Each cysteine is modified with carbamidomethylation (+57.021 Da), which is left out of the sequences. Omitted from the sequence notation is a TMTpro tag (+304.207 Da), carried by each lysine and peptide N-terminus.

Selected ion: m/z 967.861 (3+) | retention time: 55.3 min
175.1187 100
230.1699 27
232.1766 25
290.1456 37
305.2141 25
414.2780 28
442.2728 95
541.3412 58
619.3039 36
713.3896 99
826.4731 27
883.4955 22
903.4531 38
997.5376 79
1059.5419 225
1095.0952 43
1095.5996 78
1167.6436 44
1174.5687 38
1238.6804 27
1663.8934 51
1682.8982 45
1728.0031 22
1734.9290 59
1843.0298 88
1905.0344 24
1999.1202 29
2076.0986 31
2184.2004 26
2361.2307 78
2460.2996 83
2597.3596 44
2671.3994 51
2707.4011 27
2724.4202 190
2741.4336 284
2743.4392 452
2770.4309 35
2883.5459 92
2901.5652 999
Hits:
- HVGDLGNVAAGKDGVANVSIEDR (confident, 99%)
Fragment annotation: {"p": 2901.5652, "y(10)": 1059.5419, "y(1)": 175.1187, "b(4)": 713.3896, "b(1)": 442.2728, "b(13)": 1843.0298, "y(22)": 2460.2996, "b(7)": 997.5376, "y(21)": 2361.2307, "y(19)^2+ isotope": 1095.5996, "y(14)": 1734.9290, "b(2)": 541.3412, "y(13)": 1663.8934, "b(9)": 1167.6436, "y(19)^2+": 1095.0952, "y(11)": 1174.5687, "y(8)": 903.4531, "y(2)": 290.1456, "y(5)": 619.3039, "y(18)": 2076.0986, "b(15)": 1999.1202, "a(1)": 414.2780, "b(10)": 1238.6804, "b(5)": 826.4731, "b(17)": 2184.2004, "cleaved tag": 305.2141, "y(16)": 1905.0344, "b(6)": 883.4955, "b(12)": 1728.0031}

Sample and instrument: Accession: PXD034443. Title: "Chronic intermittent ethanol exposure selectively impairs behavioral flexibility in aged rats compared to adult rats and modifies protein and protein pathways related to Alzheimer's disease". The sample was sourced from Rattus norvegicus. Sample details: material: hippocampus; time: aged (70 weeks old at start); tmt mix: ethanol gavage and water gavage rats; fraction: 24. Protein digestion was performed with trypsin. Tandem mass spectra were obtained on Q Exactive HF.